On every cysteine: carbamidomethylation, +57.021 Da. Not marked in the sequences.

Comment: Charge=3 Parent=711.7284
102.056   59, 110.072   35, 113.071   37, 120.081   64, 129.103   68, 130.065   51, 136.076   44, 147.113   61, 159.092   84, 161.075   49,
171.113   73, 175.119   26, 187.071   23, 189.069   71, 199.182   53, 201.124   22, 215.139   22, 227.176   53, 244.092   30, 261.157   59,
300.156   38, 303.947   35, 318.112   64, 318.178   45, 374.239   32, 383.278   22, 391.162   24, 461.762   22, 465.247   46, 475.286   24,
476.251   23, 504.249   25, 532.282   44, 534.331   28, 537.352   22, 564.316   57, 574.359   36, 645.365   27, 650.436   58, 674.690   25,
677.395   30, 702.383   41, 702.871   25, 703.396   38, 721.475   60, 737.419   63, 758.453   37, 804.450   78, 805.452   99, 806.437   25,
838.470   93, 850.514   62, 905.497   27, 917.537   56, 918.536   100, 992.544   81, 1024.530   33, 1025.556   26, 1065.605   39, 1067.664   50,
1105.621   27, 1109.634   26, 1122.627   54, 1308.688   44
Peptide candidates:
1. LRIPGIAETGTWTYSLLNK (prob. 99%)
Chemical formula: C98H157N25O28
Precursor mass error: +0.2 ppm
Matched intensity: 29%
Cleavages seen: 12 of 18
From protein: Chloride channel accessory 3B (Clca3b, E9PUL3)
Species: Mus musculus
Observed mass: 2132.163 Da
Residues the ladder does not order: L1-I3, P4-G5, T9-T11, S15-L16
Fragment matches: 147.113 [y1]; 261.157 [y2]; 374.239 [y3]; 574.359 [y5]; 737.419 [y6]; 838.470 [y7]; 383.278 [b3]; 537.352 [b5]; 650.436 [b6]; 721.475 [b7]; 850.514 [b8]; 1109.634 [b11]; 129.103 [y1-H2O]; 102.056 [imm E]; 136.076 [imm Y]; 159.092 [imm W]
Apparently also in the isolation window: IGEGFLTDLSQLK [z=2] - 171.113 [b2]; 300.156 [b3]; 475.286 [y4]; 504.249 [b5]; 703.396 [y6]; 804.450 [y7]; 917.537 [y8]

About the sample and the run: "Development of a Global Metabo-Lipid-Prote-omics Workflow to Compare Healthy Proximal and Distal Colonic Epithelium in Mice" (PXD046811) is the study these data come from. Organism(s): Mus musculus. Experimental condition: genotype: wild type; health: healthy. Cleavage enzyme: trypsin. Instrument = Q Exactive HF-X; fragmentation = HCD.